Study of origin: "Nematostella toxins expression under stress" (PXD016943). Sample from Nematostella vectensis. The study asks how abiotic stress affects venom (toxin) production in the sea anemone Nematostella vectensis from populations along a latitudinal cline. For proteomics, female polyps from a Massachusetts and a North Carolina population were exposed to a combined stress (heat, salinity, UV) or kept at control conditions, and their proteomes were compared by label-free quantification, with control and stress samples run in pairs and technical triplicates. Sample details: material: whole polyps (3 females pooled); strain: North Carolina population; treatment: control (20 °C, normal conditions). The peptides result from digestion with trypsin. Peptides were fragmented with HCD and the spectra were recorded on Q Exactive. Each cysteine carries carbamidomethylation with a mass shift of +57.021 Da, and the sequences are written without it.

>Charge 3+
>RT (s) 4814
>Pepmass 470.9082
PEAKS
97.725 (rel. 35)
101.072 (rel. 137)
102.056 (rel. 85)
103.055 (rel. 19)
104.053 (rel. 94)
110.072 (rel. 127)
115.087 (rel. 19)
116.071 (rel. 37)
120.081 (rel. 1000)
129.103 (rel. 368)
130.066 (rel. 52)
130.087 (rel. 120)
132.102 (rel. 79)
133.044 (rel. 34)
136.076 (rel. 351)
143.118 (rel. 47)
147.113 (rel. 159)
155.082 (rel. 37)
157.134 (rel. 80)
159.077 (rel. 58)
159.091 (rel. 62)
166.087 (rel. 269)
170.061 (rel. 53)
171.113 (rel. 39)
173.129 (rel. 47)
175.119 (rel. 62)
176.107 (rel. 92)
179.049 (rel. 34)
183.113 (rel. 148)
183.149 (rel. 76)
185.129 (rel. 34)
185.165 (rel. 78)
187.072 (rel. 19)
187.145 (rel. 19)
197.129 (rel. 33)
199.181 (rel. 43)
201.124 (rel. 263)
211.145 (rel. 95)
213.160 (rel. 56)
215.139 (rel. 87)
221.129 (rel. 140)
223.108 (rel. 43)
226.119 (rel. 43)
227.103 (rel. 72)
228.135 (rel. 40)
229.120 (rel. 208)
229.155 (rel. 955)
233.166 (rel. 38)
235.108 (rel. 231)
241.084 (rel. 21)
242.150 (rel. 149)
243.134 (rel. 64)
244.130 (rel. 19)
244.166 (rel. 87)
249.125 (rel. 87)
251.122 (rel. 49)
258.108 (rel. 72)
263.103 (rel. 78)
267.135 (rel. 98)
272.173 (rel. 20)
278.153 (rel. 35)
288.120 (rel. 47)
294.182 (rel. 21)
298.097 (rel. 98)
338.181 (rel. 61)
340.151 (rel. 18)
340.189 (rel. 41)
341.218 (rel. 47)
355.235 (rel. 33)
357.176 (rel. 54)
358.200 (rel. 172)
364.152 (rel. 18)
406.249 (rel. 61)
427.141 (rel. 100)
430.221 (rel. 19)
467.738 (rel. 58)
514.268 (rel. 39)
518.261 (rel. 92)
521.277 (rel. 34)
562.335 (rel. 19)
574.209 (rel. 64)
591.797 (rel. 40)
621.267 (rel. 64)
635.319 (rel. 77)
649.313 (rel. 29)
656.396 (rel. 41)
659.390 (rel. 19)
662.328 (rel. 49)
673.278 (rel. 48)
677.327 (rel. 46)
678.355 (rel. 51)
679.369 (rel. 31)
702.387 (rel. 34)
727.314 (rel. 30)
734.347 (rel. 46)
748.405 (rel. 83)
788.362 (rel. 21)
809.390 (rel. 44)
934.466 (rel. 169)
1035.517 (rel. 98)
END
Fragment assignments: {"147.11": "y_1+", "278.15": "y_2+", "406.25": "y_3+", "521.28": "y_4+", "635.32": "y_5+", "748.41": "y_6+", "934.47": "y_8+", "467.74": "y_8++", "1035.52": "y_9+", "518.26": "y_9++", "591.80": "y_10++", "649.31": "y_11++", "229.12": "b_2+", "129.10": "y_1-H2O+", "130.09": "y_1-NH3+", "430.22": "y_7-H2O++", "201.12": "a_2+", "288.12": "internal TGE", "357.18": "internal ELN", "364.15": "internal DFT", "102.06": "Imm-E", "104.05": "Imm-M", "120.08": "Imm-F"}
Best candidate: LDFTGELNDKMK, 0.99
Molecular formula: C61H99N15O21S
Error: +11.8 ppm
Share of listed intensity explained: 35%
Bond coverage: 10 of 11
Source protein: Aminopeptidase (NEMVEDRAFT_v1g240852, A7RUV9)
Neutral mass: 1409.703 Da